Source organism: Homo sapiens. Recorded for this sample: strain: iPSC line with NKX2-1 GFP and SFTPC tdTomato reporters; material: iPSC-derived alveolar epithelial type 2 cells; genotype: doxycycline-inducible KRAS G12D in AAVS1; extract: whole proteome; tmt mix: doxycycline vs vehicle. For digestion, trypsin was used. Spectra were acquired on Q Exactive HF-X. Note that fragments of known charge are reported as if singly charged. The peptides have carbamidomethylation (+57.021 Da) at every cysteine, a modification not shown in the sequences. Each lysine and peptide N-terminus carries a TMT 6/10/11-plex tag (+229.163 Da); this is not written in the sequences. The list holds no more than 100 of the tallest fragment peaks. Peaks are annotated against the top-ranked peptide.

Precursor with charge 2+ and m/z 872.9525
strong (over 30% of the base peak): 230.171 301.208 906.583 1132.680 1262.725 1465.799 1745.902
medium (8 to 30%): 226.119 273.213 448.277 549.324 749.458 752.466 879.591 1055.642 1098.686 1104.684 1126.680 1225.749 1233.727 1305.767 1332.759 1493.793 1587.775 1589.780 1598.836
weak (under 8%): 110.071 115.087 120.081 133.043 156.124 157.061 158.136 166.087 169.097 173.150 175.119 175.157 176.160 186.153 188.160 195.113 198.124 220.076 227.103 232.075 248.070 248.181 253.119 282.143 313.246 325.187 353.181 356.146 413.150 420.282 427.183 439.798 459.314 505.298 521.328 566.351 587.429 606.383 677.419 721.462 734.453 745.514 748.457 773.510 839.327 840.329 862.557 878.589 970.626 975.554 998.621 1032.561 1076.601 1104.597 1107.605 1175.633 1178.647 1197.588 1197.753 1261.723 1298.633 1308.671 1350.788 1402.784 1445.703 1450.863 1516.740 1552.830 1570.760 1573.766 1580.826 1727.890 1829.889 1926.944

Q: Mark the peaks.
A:
120.081	Imm-F
133.043	Imm-C(cam)
166.087	y1
230.171	intact tag
253.119	y2
273.213	a1
301.208	b1
356.146	PEE internal
413.150	y3
420.282	a2
427.183	PEEA internal
448.277	b2
521.328	a3
549.324	b3
606.383	FTK internal
839.327	y7
878.589	a4
906.583	b4
1104.684	a6
1132.680	b6
1233.727	a7
1261.723	b7
1332.759	b8

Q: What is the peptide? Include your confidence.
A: {"AFTKPEEACSF": "99%"}

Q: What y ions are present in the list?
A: y1, y2, y3 and y7.

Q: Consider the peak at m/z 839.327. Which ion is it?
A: That peak, m/z 839.327, is y7: the last 7 residues (PEEACSF), charge 1+.

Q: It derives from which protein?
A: Trifunctional purine biosynthetic protein adenosine-3 (GART, P22102), residues 126 to 136.